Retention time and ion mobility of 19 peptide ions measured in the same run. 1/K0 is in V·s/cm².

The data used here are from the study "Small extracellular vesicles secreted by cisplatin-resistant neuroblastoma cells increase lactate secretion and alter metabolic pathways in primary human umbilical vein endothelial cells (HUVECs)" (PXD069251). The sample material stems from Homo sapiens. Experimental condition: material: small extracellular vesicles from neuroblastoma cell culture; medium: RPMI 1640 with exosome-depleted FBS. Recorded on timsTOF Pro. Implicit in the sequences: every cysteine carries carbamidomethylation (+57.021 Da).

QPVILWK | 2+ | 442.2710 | 22.7 min | 0.798
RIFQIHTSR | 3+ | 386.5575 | 11.9 min | 0.734
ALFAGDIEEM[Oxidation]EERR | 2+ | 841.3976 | 25.0 min | 1.116
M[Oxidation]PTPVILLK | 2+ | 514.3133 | 42.5 min | 0.830
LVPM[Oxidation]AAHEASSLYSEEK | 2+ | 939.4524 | 22.5 min | 1.187
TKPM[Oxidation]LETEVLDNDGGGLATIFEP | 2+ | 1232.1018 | 51.1 min | 1.317
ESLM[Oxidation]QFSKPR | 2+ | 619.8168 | 14.3 min | 0.951
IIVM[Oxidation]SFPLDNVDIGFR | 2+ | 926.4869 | 51.1 min | 1.116
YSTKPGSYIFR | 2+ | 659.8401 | 22.0 min | 0.945
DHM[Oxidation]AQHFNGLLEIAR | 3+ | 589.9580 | 28.9 min | 0.822
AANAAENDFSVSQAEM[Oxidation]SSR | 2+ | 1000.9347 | 21.7 min | 1.114
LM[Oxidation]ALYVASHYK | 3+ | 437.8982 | 22.6 min | 0.780
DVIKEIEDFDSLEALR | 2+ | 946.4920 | 52.0 min | 1.147
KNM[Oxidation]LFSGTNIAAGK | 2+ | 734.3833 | 20.7 min | 0.988
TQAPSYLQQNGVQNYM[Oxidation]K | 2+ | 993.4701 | 23.1 min | 1.144
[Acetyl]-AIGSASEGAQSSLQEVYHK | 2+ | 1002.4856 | 26.2 min | 1.276
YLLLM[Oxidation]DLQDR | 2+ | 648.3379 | 38.8 min | 0.956
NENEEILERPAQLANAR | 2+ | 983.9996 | 26.8 min | 1.144
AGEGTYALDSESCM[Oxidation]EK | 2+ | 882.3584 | 17.5 min | 1.060